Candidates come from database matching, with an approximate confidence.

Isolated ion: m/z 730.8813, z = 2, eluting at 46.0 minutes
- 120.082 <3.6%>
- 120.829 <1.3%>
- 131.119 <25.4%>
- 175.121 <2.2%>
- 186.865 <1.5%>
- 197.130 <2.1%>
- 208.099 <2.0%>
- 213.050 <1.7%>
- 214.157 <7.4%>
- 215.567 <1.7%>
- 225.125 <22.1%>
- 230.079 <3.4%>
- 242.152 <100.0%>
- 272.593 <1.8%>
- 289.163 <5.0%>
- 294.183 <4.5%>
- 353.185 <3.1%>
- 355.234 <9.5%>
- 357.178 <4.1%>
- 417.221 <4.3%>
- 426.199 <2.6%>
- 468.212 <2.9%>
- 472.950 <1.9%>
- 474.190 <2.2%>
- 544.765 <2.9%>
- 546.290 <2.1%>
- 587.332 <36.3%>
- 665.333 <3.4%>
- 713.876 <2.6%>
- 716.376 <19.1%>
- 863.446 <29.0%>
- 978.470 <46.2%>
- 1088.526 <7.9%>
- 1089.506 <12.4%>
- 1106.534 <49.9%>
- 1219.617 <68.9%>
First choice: LQIQDFEGLQNR
Estimated confidence: 0.99
Alternatives: none
Chemical formula: C63H101N19O21
Calculated mass: 1459.7419 Da
Intensity explained: 87%
Backbone bonds with an ion: 9 of 11
Taxon: Homo sapiens
Neutral mass: 1459.748 Da
Annotated peaks:
F immonium: 120.08
y1: 175.12
a2: 214.16
b2-NH3: 225.13
b2: 242.15
y2: 289.16
b3: 355.23
int(IQD): 357.18
y3: 417.22
y9-H2O^2: 544.77
y5: 587.33
y11-H2O^2: 665.33
y6: 716.38
y7: 863.45
y8: 978.47
y9-H2O: 1088.53
y9-NH3: 1089.51
y9: 1106.53
y10: 1219.62

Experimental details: The sample originates from Homo sapiens. Frag. method: HCD.